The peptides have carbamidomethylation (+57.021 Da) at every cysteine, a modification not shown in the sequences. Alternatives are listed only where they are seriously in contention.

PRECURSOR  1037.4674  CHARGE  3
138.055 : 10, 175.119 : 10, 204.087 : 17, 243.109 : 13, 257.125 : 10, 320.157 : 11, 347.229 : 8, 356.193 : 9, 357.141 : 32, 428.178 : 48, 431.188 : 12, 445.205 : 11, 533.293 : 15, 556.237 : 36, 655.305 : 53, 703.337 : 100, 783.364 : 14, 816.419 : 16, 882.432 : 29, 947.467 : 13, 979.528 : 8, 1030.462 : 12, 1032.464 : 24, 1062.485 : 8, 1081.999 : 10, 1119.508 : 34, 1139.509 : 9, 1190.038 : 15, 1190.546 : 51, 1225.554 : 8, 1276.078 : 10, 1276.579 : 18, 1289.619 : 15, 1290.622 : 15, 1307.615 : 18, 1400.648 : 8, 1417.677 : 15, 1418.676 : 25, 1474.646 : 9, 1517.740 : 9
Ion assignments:
347.229	y3 +SLK
533.293	y5 +GE
1030.462	y9
1474.646	y13
1032.464	y19++
1081.999	y20++ +V
1139.509	y21++ +D
1190.038	y22++ +T
1225.554	y23++ +A
1276.078	y24++ +T
431.188	b4
1190.546	y22++ isotope
1276.579	y24++ isotope
Best match: STNQQTATDVSTSSNIEESVNHMDGESLK at M+1, 90%
Modifications: none
Formula: C123H201N37O55S
Monoisotopic mass: 3108.3789 Da
Matched intensity: 25%
Bond coverage: 11 of 28
From protein: MORC family CW-type zinc finger protein 3 (MORC3, Q14149)
Measured neutral mass: 3109.380 Da (M+1 peak)
Residues whose order the peaks leave open: S1-Q4, S11-I16, E17-V20, N21-D24, G25-E26, S27-K29

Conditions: The sample was sourced from Homo sapiens. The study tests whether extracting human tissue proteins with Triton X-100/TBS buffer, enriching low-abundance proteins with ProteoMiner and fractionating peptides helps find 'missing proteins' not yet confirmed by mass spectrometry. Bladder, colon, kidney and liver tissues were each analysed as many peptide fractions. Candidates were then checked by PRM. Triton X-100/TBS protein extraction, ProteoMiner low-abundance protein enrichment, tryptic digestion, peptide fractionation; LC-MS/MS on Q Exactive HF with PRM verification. Recorded for this sample: material: bladder tissue; method: LC-MS/MS, Q Exactive HF. Digestion of the proteins employed trypsin. Frag. method: HCD.